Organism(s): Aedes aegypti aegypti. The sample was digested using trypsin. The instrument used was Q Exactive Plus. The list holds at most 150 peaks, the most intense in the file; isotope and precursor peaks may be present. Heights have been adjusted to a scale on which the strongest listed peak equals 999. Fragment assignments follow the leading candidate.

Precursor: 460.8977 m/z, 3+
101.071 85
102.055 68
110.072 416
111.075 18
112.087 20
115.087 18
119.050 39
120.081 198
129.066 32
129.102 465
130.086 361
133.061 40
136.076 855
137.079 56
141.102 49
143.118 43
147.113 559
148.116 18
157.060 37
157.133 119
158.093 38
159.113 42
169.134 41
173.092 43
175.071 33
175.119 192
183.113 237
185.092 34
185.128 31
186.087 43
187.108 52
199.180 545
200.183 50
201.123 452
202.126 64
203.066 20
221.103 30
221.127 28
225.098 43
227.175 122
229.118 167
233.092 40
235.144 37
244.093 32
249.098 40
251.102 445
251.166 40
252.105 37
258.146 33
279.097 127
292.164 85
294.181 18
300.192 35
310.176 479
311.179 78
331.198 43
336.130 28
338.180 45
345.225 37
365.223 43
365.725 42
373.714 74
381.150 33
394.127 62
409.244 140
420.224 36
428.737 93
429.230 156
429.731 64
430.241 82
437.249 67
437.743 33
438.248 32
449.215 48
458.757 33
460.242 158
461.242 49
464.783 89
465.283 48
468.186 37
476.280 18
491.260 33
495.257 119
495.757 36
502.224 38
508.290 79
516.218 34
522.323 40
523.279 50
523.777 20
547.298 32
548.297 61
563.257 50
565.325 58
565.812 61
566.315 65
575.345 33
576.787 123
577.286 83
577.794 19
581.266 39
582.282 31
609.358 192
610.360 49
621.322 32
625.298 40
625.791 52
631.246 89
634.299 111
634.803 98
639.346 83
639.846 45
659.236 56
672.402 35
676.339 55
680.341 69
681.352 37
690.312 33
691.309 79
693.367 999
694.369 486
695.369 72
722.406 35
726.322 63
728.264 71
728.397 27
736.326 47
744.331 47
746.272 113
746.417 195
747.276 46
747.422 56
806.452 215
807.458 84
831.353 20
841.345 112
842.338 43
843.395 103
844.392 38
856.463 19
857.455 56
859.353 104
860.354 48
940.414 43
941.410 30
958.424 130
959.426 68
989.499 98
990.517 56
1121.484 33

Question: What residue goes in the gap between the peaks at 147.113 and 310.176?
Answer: The residue mass of tyrosine (Y) is 163.063, which matches the gap of 163.063.

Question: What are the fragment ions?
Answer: 147.11: y1, 310.18: y2, 409.24: y3, 522.32: y4, 609.36: y5, 746.42: y6, 373.71: y6++, 437.74: y7++, 989.50: y8, 495.26: y8++, 576.79: y9++, 634.30: y10++, 229.12: b2, 859.35: b7, 129.10: y1-H2O, 130.09: y1-NH3, 292.16: y2-H2O, 856.46: y7-H2O, 857.46: y7-NH3, 428.74: y7-H2O++, 429.23: y7-NH3++, 625.30: y10-H2O++, 625.79: y10-NH3++, 841.35: b7-H2O, 842.34: b7-NH3, 201.12: a2, 225.10: internal-HS, 244.09: internal-DQ, 251.10: internal-DY-CO, 279.10: internal-DY, 300.19: internal-SIV, 338.18: internal-HSI, 381.15: internal-DQH, 437.25: internal-HSIV, 468.19: internal-DQHS, 101.07: imm. Q, 110.07: imm. H, 136.08: imm. Y, 111.08: imm. H iso1, 137.08: imm. Y iso1, 148.12: y1 iso1, 202.13: a2 iso1, 252.11: internal-DY-CO iso1, 311.18: y2 iso1, 429.73: y7-NH3++ iso1, 438.25: y7++ iso1, 495.76: y8++ iso1, 577.29: y9++ iso1, 610.36: y5 iso1, 634.80: y10++ iso1, 747.42: y6 iso1, 860.35: b7 iso1

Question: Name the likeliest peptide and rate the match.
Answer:
- LDYDQHSIVYK 0.99

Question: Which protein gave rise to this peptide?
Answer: AAEL000961-PA (AaeL_AAEL000961, Q17MR6), residues 606 to 616; it is shared, with other genes numbering 1.